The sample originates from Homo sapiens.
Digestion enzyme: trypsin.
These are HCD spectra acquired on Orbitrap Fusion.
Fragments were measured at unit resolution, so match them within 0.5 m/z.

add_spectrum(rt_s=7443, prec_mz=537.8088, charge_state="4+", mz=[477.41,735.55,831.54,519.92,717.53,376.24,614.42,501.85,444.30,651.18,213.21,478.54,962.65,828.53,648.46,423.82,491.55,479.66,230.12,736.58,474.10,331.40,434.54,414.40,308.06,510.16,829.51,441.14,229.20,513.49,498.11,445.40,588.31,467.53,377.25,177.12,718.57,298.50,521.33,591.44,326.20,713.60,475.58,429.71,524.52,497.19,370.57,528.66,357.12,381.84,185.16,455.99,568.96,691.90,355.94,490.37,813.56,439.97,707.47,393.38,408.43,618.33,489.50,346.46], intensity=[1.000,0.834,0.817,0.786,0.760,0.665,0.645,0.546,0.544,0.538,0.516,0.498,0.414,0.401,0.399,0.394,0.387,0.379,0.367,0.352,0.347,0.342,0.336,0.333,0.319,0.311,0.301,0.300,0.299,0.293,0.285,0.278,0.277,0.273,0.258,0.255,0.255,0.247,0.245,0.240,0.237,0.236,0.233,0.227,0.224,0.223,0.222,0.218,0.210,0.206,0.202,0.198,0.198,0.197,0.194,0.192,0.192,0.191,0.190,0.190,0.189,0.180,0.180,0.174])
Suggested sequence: (+229.16)-TIFGSIPDIFDVHTK(+229.16) (0.99)
Mods: a TMT 6/10/11-plex tag on the N-terminus and a TMT 6/10/11-plex tag on K15
Theoretical neutral mass: 2147.2032 Da
Protein: Protein ECT2 (ECT2, Q9H8V3)
Residues: 500-514
Species: Homo sapiens
Precursor neutral mass: 2147.206 Da
Residues whose order the peaks leave open: P7-F10
Explained peaks: b1 (331.40) | y1 (376.24) | y9+++ (434.54) | b2 (444.30) | y2 (477.41) | b3 (591.44) | y3 (614.42) | b4 (648.46) | y9++ (651.18) | y10++ or a5 (707.47) | y4 (713.60) | b5 (735.55) | b5 isotope (736.58) | y5 (828.53)